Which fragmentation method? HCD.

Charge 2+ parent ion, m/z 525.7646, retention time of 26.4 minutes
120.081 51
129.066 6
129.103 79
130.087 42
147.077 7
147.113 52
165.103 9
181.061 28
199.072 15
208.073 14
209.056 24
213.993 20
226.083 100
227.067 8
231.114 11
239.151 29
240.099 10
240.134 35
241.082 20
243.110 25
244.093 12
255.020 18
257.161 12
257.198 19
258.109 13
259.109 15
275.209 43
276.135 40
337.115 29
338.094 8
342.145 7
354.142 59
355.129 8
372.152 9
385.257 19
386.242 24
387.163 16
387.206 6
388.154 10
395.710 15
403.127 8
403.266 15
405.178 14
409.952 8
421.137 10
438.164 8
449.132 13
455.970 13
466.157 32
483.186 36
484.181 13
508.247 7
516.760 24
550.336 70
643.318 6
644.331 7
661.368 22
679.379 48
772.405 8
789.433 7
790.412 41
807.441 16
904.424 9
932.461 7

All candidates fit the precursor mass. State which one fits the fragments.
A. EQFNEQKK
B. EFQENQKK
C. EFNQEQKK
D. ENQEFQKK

Answer: D, ENQEFQKK.

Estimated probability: 0.99
Peak labels: 226.08 -> b2-H2O, 129.10 -> y1-H2O, 550.34 -> y4, 354.14 -> b3-H2O, 147.11 -> y1, 120.08 -> F immonium, 679.38 -> y5, 275.21 -> y2, 130.09 -> y1-NH3, 790.41 -> y6-NH3, 276.14 -> int. FQ, 483.19 -> b4-H2O, 243.11 -> int. NQ, 516.76 -> parent-H2O²⁺, 386.24 -> y3-NH3, 661.37 -> y5-H2O, 385.26 -> y3-H2O, 257.20 -> y2-H2O, 807.44 -> y6, 395.71 -> y6-NH3²⁺, 403.27 -> y3, 405.18 -> int. QEF, 258.11 -> int. QE, 244.09 -> b2, 257.16 -> int. QK, 240.10 -> int. QE-H2O, 372.15 -> b3, 904.42 -> b7, 227.07 -> b2-NH3, 355.13 -> b3-NH3, 789.43 -> y6-H2O